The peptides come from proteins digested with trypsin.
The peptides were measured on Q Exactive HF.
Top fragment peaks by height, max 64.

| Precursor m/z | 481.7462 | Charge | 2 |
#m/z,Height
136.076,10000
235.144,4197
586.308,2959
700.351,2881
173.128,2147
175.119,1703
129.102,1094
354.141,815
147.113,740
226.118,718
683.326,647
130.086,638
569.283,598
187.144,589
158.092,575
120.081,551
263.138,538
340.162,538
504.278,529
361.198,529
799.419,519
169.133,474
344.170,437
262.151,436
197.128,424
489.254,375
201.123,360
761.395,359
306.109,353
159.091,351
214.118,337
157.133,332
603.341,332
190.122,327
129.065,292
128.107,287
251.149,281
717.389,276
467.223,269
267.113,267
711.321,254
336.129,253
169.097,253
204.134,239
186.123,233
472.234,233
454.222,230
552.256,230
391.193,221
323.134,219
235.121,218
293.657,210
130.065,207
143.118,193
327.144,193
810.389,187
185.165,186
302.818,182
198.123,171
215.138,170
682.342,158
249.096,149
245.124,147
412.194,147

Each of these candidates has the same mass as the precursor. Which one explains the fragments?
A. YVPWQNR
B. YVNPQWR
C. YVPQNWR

Pick B, YVNPQWR.

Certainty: high
Peak assignments: 136.08 is imm(Y), 158.09 is y1-NH3, 159.09 is imm(W), 175.12 is y1, 186.12 is internal VN-CO, 198.12 is internal PQ-CO, 214.12 is internal VN, 226.12 is internal PQ, 235.14 is a2, 245.12 is b2-H2O, 263.14 is b2, 293.66 is y4++, 340.16 is internal NPQ, 344.17 is y2-NH3, 361.20 is y2, 412.19 is internal PQW, 472.23 is y3-NH3, 489.25 is y3, 569.28 is y4-NH3, 586.31 is y4, 683.33 is y5-NH3, 700.35 is y5, 799.42 is y6